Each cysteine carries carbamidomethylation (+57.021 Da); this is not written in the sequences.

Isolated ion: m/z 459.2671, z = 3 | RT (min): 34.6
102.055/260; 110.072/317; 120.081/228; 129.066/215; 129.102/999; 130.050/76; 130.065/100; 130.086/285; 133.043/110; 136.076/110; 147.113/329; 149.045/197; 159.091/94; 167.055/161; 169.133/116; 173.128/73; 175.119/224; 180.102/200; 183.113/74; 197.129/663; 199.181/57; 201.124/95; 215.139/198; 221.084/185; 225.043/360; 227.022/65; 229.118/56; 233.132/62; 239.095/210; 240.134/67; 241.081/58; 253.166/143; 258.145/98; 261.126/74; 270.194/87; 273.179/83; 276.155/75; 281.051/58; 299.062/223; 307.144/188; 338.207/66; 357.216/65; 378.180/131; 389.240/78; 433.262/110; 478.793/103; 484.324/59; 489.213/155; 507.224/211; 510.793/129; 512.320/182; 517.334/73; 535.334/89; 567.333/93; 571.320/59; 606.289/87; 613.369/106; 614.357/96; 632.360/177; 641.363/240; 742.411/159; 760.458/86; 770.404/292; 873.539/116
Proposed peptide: EILM[Oxidation]LKDKLEK (confidence 99%)
Chemical formula: C61H110N14O19S
Protein match: Serine/threonine-protein kinase MRCK beta (CDC42BPB, Q9Y5S2)
Position in protein: 732-742
Protein's organism: Homo sapiens
Observed mass: 1374.779 Da
Order taken from the database: E1-I2
Interpreted peaks: y1 (147.113); y2 (276.155); y3 (389.240); y4 (517.334); y5 (632.360); y6 (760.458); y7 (873.539); y8++ (510.793); y9++ (567.333); y1-H2O (129.102); y1-NH3 (130.086); y2-H2O (258.145); y5-H2O (614.357); y8-CH4SO++ (478.793); y9-CH4SO++ (535.334); b3-H2O (338.207); a1 (102.055); a2 (215.139); int LKD (357.216)

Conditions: Organism(s): Homo sapiens. Recorded for this sample: material: primary fibroblasts; treatment: untreated control; extract: nuclear protein fraction; method: LC-MS/MS Q Exactive, data-dependent, label-free. Enzyme: trypsin. Peptides were fragmented with HCD.